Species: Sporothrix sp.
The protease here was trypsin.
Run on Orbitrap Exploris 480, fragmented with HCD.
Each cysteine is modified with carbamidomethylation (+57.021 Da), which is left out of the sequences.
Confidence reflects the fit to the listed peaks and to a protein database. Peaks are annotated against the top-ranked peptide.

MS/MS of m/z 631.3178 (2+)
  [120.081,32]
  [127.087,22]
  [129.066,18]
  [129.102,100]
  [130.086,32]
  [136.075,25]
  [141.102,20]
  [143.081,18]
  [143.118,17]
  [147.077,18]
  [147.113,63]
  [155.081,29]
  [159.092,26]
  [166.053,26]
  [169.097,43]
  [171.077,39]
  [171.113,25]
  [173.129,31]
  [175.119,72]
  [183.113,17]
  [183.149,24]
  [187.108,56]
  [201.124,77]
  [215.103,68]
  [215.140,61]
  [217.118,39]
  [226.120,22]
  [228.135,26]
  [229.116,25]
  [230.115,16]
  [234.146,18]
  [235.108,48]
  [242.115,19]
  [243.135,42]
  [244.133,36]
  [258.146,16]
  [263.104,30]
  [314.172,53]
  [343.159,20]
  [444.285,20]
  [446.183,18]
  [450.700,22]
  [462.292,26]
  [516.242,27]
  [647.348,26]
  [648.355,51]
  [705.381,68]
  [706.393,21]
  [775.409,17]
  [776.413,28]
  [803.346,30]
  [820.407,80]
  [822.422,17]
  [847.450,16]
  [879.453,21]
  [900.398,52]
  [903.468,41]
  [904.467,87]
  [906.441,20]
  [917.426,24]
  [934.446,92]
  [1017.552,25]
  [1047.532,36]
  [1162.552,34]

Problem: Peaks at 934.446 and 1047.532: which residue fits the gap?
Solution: The gap is 113.086, which matches leucine or isoleucine (L/I), residue mass 113.084.

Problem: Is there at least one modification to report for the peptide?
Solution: No modification to report.

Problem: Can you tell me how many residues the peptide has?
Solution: 12 amino acid residues.

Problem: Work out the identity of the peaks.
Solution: 147.113: y1, 462.292: y4, 648.355: y6, 705.381: y7, 820.407: y8, 934.446: y9, 1047.532: y10, 1162.552: y11, 215.103: b2, 129.102: y1-18, 130.086: y1-17, 444.285: y4-18, 917.426: y9-17, 187.108: a2, 343.159: internal DLN

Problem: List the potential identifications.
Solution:
1. VDLNDGGETTLK (99%)

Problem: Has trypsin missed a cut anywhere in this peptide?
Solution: None.

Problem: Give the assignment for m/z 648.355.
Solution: That peak, m/z 648.355, is y6: the last 6 residues (GETTLK), charge 1+.

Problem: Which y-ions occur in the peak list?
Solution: y1, y4, y6, y7, y8, y9, y10 and y11.

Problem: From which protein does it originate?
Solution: Dihydrolipoyl dehydrogenase (LPD1, A0ABP0CV35, Sporothrix eucalyptigena), residues 149 to 160.